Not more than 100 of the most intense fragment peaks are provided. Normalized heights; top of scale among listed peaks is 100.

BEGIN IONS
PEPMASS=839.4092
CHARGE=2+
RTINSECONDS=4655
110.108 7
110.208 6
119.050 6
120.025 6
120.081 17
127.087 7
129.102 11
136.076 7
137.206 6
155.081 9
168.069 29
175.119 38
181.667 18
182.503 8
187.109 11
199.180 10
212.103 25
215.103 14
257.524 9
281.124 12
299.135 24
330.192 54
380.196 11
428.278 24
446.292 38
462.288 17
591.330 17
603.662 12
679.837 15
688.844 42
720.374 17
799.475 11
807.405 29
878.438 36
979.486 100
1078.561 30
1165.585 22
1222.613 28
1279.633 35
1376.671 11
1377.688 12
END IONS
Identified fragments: 979.49 [y8], 688.84 [y13^2], 175.12 [y1], 878.44 [y7], 1279.63 [y12], 1078.56 [y9], 807.41 [y6], 1222.61 [y11], 212.10 [internal PGG], 299.14 [internal SPGG], 1165.59 [y10], 720.37 [y5], 591.33 [y4], 679.84 [y13-H2O^2], 215.10 [b2], 187.11 [a2], 1376.67 [y13], 155.08 [internal PG], 127.09 [internal PG-CO]
Best hit: VDSPGGSVTASETIW[+15.9949]R 70%

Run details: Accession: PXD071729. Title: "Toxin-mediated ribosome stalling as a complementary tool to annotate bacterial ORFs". The sample comes from Mycobacterium tuberculosis H37Rv. Digestion: trypsin. Instrument of acquisition: Orbitrap Eclipse.